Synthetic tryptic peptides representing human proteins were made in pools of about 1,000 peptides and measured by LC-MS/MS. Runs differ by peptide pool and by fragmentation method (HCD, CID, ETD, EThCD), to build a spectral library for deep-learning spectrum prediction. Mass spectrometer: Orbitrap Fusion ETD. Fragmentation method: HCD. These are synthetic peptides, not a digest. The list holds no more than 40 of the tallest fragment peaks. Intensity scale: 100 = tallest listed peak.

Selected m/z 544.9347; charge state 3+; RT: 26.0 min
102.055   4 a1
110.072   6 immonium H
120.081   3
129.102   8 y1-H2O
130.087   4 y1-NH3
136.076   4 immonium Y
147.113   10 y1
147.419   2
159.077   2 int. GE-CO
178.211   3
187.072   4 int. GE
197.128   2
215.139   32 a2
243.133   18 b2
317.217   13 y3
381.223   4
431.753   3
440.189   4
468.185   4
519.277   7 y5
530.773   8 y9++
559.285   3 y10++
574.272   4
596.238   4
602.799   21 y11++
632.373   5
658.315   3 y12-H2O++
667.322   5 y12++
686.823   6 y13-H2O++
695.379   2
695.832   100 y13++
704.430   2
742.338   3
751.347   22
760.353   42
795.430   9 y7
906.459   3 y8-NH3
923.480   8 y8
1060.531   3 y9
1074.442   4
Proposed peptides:
1. ELGESGHQYLSDGLK (0.98)
Molecular formula: C70H109N19O26 | Calculated monoisotopic mass: 1631.7791 Da | Mass error: +1.9 ppm | Order not fixed by the main ion series: E1-L2, Y9-L10, S11-D12, G13-L14